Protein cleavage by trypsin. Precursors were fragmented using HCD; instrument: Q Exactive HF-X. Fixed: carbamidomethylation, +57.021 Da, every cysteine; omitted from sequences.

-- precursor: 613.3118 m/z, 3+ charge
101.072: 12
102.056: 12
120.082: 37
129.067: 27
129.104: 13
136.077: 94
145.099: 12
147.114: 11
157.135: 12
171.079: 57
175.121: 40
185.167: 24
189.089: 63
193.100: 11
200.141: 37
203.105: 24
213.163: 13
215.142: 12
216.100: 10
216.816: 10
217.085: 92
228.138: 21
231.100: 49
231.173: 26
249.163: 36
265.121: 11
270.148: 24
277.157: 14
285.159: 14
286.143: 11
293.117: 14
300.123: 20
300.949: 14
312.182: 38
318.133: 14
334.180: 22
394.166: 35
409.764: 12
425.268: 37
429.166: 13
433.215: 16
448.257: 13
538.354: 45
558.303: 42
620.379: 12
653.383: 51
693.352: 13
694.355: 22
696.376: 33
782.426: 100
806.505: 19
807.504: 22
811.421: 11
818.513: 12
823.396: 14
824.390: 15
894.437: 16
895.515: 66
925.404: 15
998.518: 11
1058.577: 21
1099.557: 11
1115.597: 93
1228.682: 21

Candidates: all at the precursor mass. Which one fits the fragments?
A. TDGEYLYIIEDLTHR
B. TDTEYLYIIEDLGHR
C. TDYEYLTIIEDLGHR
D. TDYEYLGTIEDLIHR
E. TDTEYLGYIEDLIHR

E, that is, TDTEYLGYIEDLIHR. Matched b and y fragment ions: 4 for A, 9 for B, 4 for C, 10 for D and 16 for E.

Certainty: very strong, 99%
Peak identities: y1 at 175.121, y2 at 312.182, y3 at 425.268, y4 at 538.354, y5 at 653.383, y6 at 782.426, y7 at 895.515, y7^2 at 448.257, y8 at 1058.577, y9 at 1115.597, y9^2 at 558.303, y10 at 1228.682, y11^2 at 696.376, y13^2 at 811.421, b2 at 217.085, b3 at 318.133, b3-18 at 300.123, b4-18 at 429.166, b8-18 at 925.404, b14-18^2 at 823.396, a2 at 189.089, internal-TE-28 at 203.105, internal-TE at 231.100, internal-YL-28 at 249.163, internal-EY-28 at 265.121, internal-YL at 277.157, internal-EY at 293.117, internal-YLG at 334.180, internal-TEY at 394.166, Imm-E at 102.056, Imm-Y at 136.077